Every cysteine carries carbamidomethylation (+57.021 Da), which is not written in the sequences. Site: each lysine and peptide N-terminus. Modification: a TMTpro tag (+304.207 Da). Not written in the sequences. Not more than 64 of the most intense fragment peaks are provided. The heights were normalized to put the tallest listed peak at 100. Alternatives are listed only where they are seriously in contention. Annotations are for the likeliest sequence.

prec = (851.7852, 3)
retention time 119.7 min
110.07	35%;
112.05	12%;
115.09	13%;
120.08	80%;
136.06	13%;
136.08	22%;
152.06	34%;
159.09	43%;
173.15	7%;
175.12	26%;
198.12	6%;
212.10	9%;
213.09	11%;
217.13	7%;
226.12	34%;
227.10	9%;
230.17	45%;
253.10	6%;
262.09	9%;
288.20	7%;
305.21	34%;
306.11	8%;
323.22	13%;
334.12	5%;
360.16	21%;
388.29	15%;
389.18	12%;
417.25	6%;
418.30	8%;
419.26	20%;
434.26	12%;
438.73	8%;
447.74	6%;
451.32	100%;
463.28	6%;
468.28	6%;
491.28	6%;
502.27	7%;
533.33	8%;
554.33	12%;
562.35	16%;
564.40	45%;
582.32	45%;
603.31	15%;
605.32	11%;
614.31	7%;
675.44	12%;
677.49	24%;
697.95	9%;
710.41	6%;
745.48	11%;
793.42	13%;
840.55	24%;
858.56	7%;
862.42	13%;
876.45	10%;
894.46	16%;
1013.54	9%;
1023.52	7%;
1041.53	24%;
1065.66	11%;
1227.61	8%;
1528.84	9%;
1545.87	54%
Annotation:
* 451.32 = y1 +K
* 564.40 = y2 +I
* 677.49 = y3 +L
* 840.55 = y4 +Y
* 1065.66 = y6 +PQ
* 419.26 = b1 +N
* 582.32 = b2 +Y
* 793.42 = b4 +PN
* 894.46 = b5 +T
* 1041.53 = b6 +F
* 1227.61 = b7 +W
* 876.45 = b5-H2O
* 1023.52 = b6-H2O
* 554.33 = a2
* 1013.54 = a6
* 198.12 = internal PQ-CO
* 212.10 = internal PN
* 226.12 = internal PQ
* 262.09 = internal M[Oxidation]N
* 334.12 = internal WM[Oxidation]
* 389.18 = internal PQY
* 502.27 = internal PQYL
* 120.08 = immonium F
* 136.08 = immonium Y
* 159.09 = immonium W
* 305.21 = whole tag
Peptide call: NYPNTFWM[Oxidation]NPQYLIK, probability 0.99
PTMs: oxidation on M8
Chemical formula: C108[13C]14H179N23[15N]4O30S
Precursor mass error: -1.8 ppm
Bonds covered: 11 of 14
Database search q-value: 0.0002
Protein match: Calpain-2 catalytic subunit (CAPN2, P17655)

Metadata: The sample was prepared from Homo sapiens. The proteins were cleaved with trypsin. Instrument: Orbitrap Exploris 480, HCD.